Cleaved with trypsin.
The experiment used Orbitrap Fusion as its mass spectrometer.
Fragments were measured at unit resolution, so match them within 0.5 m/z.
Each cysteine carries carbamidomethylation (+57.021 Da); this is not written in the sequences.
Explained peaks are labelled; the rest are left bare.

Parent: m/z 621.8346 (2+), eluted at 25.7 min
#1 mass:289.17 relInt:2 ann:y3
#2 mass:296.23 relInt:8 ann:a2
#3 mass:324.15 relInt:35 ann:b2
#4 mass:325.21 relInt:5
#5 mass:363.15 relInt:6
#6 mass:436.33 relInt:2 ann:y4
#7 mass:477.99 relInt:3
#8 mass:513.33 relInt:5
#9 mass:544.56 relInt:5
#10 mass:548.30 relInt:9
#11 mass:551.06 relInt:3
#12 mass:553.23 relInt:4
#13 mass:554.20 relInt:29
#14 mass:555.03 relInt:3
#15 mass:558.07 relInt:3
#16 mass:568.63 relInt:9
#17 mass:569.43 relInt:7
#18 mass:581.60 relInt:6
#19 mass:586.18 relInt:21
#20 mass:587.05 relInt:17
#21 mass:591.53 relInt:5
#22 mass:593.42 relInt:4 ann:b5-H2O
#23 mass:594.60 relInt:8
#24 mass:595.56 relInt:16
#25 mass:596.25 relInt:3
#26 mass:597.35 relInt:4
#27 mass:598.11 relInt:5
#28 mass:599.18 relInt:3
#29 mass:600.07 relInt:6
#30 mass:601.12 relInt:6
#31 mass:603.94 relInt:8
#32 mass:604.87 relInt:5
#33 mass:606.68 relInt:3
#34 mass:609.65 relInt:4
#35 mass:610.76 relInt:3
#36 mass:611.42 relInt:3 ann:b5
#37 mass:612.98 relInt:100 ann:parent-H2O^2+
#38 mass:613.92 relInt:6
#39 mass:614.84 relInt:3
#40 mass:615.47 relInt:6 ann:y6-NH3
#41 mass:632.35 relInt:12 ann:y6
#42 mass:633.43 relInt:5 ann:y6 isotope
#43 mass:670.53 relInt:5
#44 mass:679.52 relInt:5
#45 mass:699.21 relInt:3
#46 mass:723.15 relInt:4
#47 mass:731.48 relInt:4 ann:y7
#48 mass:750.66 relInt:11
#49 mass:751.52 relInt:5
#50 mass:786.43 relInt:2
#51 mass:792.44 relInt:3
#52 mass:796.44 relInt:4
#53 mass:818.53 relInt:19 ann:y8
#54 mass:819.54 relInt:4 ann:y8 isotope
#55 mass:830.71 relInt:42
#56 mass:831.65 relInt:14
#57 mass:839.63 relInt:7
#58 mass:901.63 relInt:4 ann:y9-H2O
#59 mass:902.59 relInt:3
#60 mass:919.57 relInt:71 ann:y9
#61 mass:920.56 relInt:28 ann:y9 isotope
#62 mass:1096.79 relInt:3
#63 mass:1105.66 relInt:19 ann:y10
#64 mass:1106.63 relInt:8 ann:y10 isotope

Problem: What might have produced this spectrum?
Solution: HWTSVPVFAAK - 0.99